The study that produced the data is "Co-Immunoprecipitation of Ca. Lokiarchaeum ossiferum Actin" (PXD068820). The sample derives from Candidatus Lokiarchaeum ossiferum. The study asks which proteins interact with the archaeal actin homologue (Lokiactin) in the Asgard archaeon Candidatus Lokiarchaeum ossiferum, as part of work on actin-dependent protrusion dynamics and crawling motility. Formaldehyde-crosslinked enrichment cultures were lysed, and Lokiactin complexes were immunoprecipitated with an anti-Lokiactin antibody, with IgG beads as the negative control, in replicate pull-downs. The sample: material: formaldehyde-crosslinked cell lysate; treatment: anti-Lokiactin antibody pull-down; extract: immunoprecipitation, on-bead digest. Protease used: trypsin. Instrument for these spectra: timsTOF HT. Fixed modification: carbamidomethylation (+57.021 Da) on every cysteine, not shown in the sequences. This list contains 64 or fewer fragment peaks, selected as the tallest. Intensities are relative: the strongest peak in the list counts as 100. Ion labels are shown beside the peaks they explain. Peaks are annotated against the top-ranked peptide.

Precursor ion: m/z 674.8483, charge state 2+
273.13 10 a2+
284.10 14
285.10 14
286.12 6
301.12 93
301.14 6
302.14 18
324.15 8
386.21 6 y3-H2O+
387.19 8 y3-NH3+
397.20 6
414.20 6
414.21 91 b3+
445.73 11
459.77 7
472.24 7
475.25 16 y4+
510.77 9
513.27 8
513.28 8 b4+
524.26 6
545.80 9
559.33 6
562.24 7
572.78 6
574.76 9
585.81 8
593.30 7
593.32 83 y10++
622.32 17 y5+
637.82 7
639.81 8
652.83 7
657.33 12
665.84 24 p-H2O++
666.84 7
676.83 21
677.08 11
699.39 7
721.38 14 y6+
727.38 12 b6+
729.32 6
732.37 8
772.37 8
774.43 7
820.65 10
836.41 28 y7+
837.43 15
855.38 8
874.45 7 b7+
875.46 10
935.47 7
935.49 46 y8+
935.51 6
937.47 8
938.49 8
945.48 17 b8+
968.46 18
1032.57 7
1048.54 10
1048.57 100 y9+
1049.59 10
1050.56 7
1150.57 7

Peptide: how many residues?
Residues: 11.

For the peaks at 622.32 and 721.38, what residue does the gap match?
With a residue mass of 99.07, valine (V) matches the gap of 99.06.

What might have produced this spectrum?
* YHIVDVFAQEK | very high

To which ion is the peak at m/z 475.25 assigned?
m/z 475.25 represents y4+, namely the last 4 residues (AQEK), charge 1+.

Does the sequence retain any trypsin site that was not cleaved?
No, none.